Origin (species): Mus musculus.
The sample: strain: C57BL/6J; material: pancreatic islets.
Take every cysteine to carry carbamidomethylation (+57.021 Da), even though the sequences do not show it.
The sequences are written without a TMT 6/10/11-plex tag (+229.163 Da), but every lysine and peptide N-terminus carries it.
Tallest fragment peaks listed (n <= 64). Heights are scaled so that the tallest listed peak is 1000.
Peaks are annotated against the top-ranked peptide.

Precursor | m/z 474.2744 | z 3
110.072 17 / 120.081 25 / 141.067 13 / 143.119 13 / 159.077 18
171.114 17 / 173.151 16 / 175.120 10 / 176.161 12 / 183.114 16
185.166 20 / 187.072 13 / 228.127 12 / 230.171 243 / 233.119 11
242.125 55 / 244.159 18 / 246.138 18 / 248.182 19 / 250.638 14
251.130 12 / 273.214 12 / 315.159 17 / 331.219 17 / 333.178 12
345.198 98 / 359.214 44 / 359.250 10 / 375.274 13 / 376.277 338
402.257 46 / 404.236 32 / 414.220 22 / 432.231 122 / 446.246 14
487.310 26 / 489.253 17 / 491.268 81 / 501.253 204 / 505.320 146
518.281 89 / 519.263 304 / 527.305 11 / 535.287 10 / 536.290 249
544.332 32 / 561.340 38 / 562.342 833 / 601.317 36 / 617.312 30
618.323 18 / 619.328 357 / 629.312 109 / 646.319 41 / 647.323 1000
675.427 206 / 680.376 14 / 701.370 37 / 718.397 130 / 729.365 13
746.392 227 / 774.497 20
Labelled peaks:
143.119 → int(LG-CO)
159.077 → int(GE-CO)
171.114 → int(LG)
187.072 → int(GE)
230.171 → whole tag
244.159 → y2-H2O^2
345.198 → b1
359.250 → y1-NH3
376.277 → y1
404.236 → a2
414.220 → b2-H2O
432.231 → b2
487.310 → y2-H2O
491.268 → a3
501.253 → b3-H2O
505.320 → y2
519.263 → b3
544.332 → y3-H2O
562.342 → y3
619.328 → a4
629.312 → b4-H2O
647.323 → b4
675.427 → y4
718.397 → a5
729.365 → b5-NH3
746.392 → b5
774.497 → y5
Candidate: N(deam)SSQVLGEK, 0.99
Modifications: deamidation on N1
Error: +2.7 ppm
Matched intensity: 82%
Cleavages seen: 8 of 8
Protein's organism: Mus musculus